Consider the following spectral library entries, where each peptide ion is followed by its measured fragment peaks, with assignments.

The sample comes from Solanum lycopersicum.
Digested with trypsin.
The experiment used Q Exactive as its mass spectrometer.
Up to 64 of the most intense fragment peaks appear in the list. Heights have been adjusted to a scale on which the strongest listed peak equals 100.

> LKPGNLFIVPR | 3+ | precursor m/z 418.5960
115.087 : 2
120.081 : 100 [imm(F)]
129.102 : 71
130.086 : 3
140.082 : 3
141.102 : 3
147.113 : 3
149.023 : 13
155.081 : 11 [int PG]
158.092 : 8 [y1-NH3]
172.108 : 4
175.119 : 31 [y1]
185.165 : 9
197.166 : 3
200.140 : 3
212.139 : 3
217.135 : 3
233.165 : 10 [int LF-CO]
242.186 : 4 [b2]
255.145 : 31 [y2-NH3]
261.158 : 3 [int LF]
269.124 : 42 [int PGN]
272.172 : 50 [y2]
286.151 : 4
293.223 : 12
294.180 : 3
298.201 : 2
337.189 : 3
340.712 : 2
354.214 : 18 [y3-NH3]
363.221 : 4
365.181 : 3
371.241 : 36 [y3]
380.194 : 2
382.209 : 19 [int PGNL]
408.190 : 3
465.283 : 3
484.258 : 5
484.324 : 98 [y4]
493.275 : 9 [b5-NH3]
510.304 : 9 [b5]
512.253 : 2
521.277 : 7
529.279 : 3 [int PGNLF]
538.300 : 3
606.358 : 7 [b6-NH3]
612.351 : 3
623.386 : 4 [b6]
631.393 : 37 [y5]
744.473 : 3 [y6]
858.525 : 2 [y7]
915.540 : 10 [y8]
Estimated probability: 99%

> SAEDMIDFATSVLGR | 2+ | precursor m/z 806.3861
120.081 : 15 [imm(F)]
131.082 : 17 [a2]
159.076 : 12 [b2]
201.088 : 11 [int AE]
232.140 : 14 [y2]
458.193 : 13
632.379 : 14 [y6]
703.415 : 14 [y7]
850.476 : 42 [y8]
965.500 : 100 [y9]
1078.591 : 44 [y10]
1324.678 : 22 [y12]
Estimated probability: 99%

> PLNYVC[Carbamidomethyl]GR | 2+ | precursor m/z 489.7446
110.071 : 6
112.087 : 1 [imm(R-NH3)]
120.081 : 5
129.103 : 9
130.086 : 4
133.043 : 1 [imm(C(cam))]
136.076 : 4 [imm(Y)]
147.113 : 4
158.092 : 5 [y1-NH3]
175.119 : 17 [y1]
183.113 : 4
183.149 : 81 [a2]
200.140 : 4 [int LN-CO]
203.085 : 1
208.109 : 1
211.109 : 1
211.144 : 22 [b2]
215.139 : 1
218.060 : 1 [int C[Carbamidomethyl]G]
228.134 : 6 [int LN]
232.140 : 6 [y2]
244.165 : 8
245.077 : 1
250.119 : 8 [int NY-CO]
260.107 : 3 [int VC[Carbamidomethyl]]
278.114 : 8 [int NY]
295.080 : 1
325.188 : 12 [b3]
332.137 : 1
343.173 : 2
358.120 : 1
374.251 : 5
375.145 : 14 [y3-NH3]
377.182 : 5 [int NYV]
391.198 : 4 [int LNY]
392.170 : 15 [y3]
418.996 : 1
445.243 : 1
460.258 : 3
467.238 : 1
474.214 : 4 [y4-NH3]
487.335 : 6
501.218 : 1
537.215 : 1 [int NYVC[Carbamidomethyl]]
548.280 : 3
598.368 : 1
616.377 : 5
654.302 : 28 [y5]
664.279 : 3
677.336 : 1
685.338 : 3
697.312 : 1
734.294 : 1
751.317 : 15 [y6-NH3]
768.346 : 100 [y6]
779.313 : 9
798.429 : 1
864.401 : 6 [y7-NH3]
881.429 : 50 [y7]
891.409 : 1
892.395 : 5
Estimated probability: 99%